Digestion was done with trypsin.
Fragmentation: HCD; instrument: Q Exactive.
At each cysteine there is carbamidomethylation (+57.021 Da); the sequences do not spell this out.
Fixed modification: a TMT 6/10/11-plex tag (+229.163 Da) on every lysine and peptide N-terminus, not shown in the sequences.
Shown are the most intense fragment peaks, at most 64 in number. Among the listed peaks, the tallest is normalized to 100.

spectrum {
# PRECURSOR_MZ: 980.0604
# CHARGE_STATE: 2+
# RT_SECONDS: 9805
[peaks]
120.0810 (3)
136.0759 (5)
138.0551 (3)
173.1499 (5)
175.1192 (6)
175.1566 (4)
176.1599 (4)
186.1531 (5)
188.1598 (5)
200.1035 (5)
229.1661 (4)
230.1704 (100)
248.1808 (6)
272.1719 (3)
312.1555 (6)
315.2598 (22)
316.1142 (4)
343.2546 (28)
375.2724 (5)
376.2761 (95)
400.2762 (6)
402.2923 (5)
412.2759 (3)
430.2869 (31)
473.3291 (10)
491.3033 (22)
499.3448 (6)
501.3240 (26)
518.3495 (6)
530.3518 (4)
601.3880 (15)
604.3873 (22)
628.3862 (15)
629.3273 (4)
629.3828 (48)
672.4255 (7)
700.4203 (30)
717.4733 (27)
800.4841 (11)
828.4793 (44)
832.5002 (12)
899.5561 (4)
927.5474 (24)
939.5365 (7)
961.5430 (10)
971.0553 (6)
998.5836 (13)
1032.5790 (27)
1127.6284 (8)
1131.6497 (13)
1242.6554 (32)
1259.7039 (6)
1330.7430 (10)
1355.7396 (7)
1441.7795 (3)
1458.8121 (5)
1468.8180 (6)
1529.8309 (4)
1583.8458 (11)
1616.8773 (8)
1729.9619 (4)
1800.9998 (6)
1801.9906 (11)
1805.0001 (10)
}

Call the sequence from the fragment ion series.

The 2+ precursor at m/z 980.0604 corresponds to a neutral mass of 1958.106 Da.

The y ions, taken from the C-terminus, build up from water plus a proton (19.018):
y1 376.2761: +357.2583 = K(+229.16)
y2 491.3033: +115.0272 = D
y3 604.3873: +113.0840 = L/I
y4 717.4733: +113.0860 = L/I
y5 832.5002: +115.0269 = D
y6 961.5430: +129.0428 = E
y7 1032.5790: +71.0360 = A
y8 1131.6497: +99.0707 = V
y9 1259.7039: +128.0542 = Q
y10 1330.7430: +71.0391 = A
y11 1458.8121: +128.0691 = Q
y12 1529.8309: +71.0188 = A
y13 1616.8773: +87.0464 = S
MH+ minus the last y ion: 342.24 = L/I with the terminal +229.16

b series read N-terminus first; origin at a proton (1.007):
b1 343.2546: +342.2473 = L/I with the terminal +229.16
b2 430.2869: +87.0323 = S
b3 501.3240: +71.0371 = A
b4 629.3828: +128.0588 = Q
b5 700.4203: +71.0375 = A
b6 828.4793: +128.0590 = Q
b7 927.5474: +99.0681 = V
b8 998.5836: +71.0362 = A
b9 1127.6284: +129.0448 = E
b10 1242.6554: +115.0270 = D
b11 1355.7396: +113.0842 = L/I
b12 1468.8180: +113.0784 = L/I
b13 1583.8458: +115.0278 = D
Whole peptide (MH+, less water) minus the last b ion: 357.26 = K(+229.16)

For the matched peptide, LSAQAQVAEDILDK, the calculated mass is 1958.109 Da. Caveat: nothing in these steps tells L from I.

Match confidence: high, 99%
Matched peaks:
200.1035: int(AQ)
230.1704: tag ion
315.2598: a1
316.1142: int(AED)
343.2546: b1
376.2761: y1
402.2923: a2
412.2759: b2-H2O
430.2869: b2
473.3291: a3
491.3033: y2
501.3240: b3
601.3880: a4
604.3873: y3
629.3828: b4
672.4255: a5
700.4203: b5
717.4733: y4
800.4841: a6
828.4793: b6
832.5002: y5
899.5561: a7
927.5474: b7
961.5430: y6
971.0553: precursor-H2O++
998.5836: b8
1032.5790: y7
1127.6284: b9
1131.6497: y8
1242.6554: b10
1259.7039: y9
1330.7430: y10
1355.7396: b11
1441.7795: y11-NH3
1458.8121: y11
1468.8180: b12
1529.8309: y12
1583.8458: b13
1616.8773: y13